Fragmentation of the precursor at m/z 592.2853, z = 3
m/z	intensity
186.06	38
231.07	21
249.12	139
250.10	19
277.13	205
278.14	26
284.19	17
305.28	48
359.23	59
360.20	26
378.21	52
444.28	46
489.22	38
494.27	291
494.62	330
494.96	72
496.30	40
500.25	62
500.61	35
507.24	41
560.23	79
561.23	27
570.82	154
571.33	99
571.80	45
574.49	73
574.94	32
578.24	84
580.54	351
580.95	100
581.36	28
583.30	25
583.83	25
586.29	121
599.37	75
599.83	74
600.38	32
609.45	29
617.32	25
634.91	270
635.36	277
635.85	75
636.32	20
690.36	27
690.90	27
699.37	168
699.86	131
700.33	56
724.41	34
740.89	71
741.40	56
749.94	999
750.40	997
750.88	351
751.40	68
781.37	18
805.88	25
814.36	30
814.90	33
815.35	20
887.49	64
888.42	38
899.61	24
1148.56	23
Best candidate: FETEAGPGVYDIHSPR - confident
Mods: none | Explained intensity: 43% | Backbone bonds with an ion: 11 of 15 | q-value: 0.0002 | Protein: 5-methyltetrahydropteroyltriglutamate--homocysteine methyltransferase (metE, B7GRV8) | Protein positions: 693-708 | Residues the ladder does not order: P7-V9, S14-R16
Fragment assignments: 249.12 = a2, 277.13 = b2, 359.23 = y3, 378.21 = b3, 489.22 = b4-H2O, 496.30 = y4, 507.24 = b4, 560.23 = b5-H2O, 561.23 = b5-H2O iso1, 570.82 = y10++, 578.24 = b5, 583.83 = b11++, 586.29 = p-H2O+++, 599.37 = y11++, 609.45 = y5, 617.32 = b6-H2O, 634.91 = y12++, 635.36 = b6, 699.37 = y13++, 724.41 = y6, 749.94 = y14++, 814.36 = y15++, 887.49 = y7

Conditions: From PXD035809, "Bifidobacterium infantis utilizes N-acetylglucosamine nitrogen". Organisms in this study: Bifidobacterium longum subsp. infantis and Bifidobacterium longum subsp. infantis ATCC 15697 = JCM 1222 = DSM 20088. Experimental condition: strain: ATCC 15697 (UMA 272); material: cells; medium: modified MRS with L-cysteine 0.03% only; time: mid-exponential phase. Digested with trypsin. The mass spectrometer was Orbitrap Fusion. MS2 resolution: low (0.5 m/z tolerance).